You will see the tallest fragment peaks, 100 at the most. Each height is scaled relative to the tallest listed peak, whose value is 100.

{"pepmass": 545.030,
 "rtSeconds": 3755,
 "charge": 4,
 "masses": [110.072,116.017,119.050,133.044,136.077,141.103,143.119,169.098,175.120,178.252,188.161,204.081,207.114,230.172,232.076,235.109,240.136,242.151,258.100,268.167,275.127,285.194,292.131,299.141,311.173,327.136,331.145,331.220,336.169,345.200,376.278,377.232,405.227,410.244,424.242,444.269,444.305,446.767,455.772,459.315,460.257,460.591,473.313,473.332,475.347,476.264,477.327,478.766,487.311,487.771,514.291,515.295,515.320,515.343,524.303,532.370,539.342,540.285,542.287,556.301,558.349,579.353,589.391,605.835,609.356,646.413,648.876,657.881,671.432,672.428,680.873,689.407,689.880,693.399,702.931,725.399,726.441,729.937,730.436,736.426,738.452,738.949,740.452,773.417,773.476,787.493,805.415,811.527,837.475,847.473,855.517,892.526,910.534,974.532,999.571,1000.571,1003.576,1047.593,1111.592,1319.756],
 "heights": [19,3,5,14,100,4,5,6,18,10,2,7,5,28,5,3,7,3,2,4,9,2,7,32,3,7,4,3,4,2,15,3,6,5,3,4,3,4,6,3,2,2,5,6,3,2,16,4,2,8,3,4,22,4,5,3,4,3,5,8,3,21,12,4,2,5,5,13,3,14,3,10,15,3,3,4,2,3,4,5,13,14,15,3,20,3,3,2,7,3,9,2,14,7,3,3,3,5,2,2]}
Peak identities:
376.278 y(1)
475.347 y(2)
532.370 y(3)
589.391 y(4)
736.426 y(5)
837.475 y(6)
974.532 y(7)
487.771 y(7)^2+
1111.592 y(8)
556.301 y(8)^2+
605.835 y(9)^2+
689.880 y(11)^2+
460.257 y(11)^3+
725.399 y(12)^2+
805.415 y(13)^2+
327.136 b(2)
515.343 y(3)-NH3
672.428 y(5)-CH4SO
773.476 y(6)-CH4SO
910.534 y(7)-CH4SO
455.772 y(7)-CH4SO^2+
478.766 y(7)-H2O^2+
1047.593 y(8)-CH4SO
524.303 y(8)-CH4SO^2+
657.881 y(11)-CH4SO^2+
680.873 y(11)-H2O^2+
693.399 y(12)-CH4SO^2+
773.417 y(13)-CH4SO^2+
299.141 a(2)
240.136 internal APA
242.151 internal AGL
268.167 internal PAV
292.131 internal YAG
331.145 internal GLC[Carbamidomethyl]
405.227 internal PAVH
542.287 internal PAVHH
110.072 H immonium
133.044 C(cam) immonium
136.077 Y immonium
230.172 intact tag
460.591 y(11)^3+ M+1
Suggested sequence: YYAGLC[Carbamidomethyl]APAVHHTM[Oxidation]GGVK[TMT6plex]
Match confidence: secure, 99%
Runners-up: none
Elemental formula: C94[13C]4H150N25[15N]O26S2 | Matched intensity: 57% | From protein: Urocanate reductase (Dhaf_4309, B8FUP4) | Taxon: Desulfitobacterium hafniense | Precursor neutral mass: 2176.091 Da | Stretches of unproven order: A3-L5, P8-A9

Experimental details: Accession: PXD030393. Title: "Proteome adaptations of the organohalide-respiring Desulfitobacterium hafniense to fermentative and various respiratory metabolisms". Taxon: Desulfitobacterium hafniense DCB-2. Sample conditions: strain: DCB-2; material: cells; extract: OFF-Gel peptide fraction; fraction: 11. The enzyme used for digestion was trypsin. Run on Orbitrap Fusion Lumos, fragmented with HCD.